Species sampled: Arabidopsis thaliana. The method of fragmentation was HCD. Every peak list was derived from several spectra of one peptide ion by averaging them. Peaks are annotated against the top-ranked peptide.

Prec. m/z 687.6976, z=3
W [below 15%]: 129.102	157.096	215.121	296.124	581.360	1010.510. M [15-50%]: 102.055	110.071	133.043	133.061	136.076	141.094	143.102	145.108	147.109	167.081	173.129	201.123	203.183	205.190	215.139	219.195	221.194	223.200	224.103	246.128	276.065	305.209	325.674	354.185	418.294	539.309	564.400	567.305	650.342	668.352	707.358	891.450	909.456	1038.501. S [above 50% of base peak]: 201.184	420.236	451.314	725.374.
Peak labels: y1 451.314 | y2 564.400 | b1 420.236 | b2 567.305 | b3 668.352 | b4 725.374 | b6 909.456 | b7 1038.501 | b3-H2O 650.342 | b4-H2O 707.358 | b6-H2O 891.450 | a2 539.309 | a7 1010.510 | internal-DC[+57.0215] 276.065 | Imm-E 102.055 | Imm-C(cam) 133.043 | cleaved tag 305.209
Candidate peptides:
- [+304.2054]-DFTGPSELADC[+57.0215]LK[+304.2054] - 0.99
Mods: an iTRAQ 8-plex tag on the N-terminus, carbamidomethylation on C11 and an iTRAQ 8-plex tag on K13 | Elemental formula: C76[13C]14H145N21[15N]2O29S | Theoretical neutral mass: 2060.0710 Da | Backbone bonds with an ion: 8 of 12 | Order taken from the database: P5-S6, L8-C11